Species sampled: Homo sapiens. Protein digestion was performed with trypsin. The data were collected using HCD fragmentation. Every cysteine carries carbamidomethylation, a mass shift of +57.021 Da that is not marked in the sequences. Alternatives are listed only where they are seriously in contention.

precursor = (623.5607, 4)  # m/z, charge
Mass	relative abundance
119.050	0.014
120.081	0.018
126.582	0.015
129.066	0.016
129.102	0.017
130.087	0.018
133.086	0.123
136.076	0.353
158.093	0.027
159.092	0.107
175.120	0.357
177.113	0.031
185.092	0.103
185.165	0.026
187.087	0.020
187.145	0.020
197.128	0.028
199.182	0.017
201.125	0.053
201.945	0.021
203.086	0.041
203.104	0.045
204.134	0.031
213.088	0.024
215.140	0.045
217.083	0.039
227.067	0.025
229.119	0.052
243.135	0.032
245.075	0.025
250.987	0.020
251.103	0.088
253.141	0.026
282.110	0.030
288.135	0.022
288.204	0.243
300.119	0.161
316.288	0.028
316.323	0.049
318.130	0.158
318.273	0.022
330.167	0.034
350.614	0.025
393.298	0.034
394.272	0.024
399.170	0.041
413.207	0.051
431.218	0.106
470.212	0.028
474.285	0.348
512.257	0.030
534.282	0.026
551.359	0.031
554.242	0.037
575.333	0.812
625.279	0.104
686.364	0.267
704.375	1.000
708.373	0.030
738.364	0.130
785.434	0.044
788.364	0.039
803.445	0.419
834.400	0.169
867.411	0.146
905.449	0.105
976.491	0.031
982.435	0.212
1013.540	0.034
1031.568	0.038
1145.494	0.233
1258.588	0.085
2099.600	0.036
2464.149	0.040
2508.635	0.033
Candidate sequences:
  MGDHLALEDYLTTDLVETWLR	99%
PTMs: none; Error: +1.5 ppm; Matched intensity: 80%; Bonds covered: 14 of 20; Protein match: Protein Z-dependent protease inhibitor (SERPINA10, Q9UK55)
Peak assignments: 175.12 -> y1 +R, 288.20 -> y2 +L, 474.29 -> y3 +W, 575.33 -> y4 +T, 704.38 -> y5 +E, 803.45 -> y6 +V, 554.24 -> b5, 625.28 -> b6 +A, 738.36 -> b7 +L, 867.41 -> b8 +E, 982.44 -> b9 +D, 1145.49 -> b10 +Y, 1258.59 -> b11 +L, 788.36 -> b14++ +TTD, 158.09 -> y1-NH3, 686.36 -> y5-H2O, 785.43 -> y6-H2O, 1013.54 -> y8-H2O, 185.09 -> int TT-H2O, 187.15 -> int LT-CO, 197.13 -> int LT-H2O, 201.13 -> int DL-CO, 203.10 -> int TT, 215.14 -> int LT, 217.08 -> int TD, 229.12 -> int DL, 243.14 -> int LE, 288.14 -> int TW, 300.12 -> int TTD-H2O, 318.13 -> int TTD, 330.17 -> int TDL, 431.22 -> int LTTD, 136.08 -> immonium Y, 159.09 -> immonium W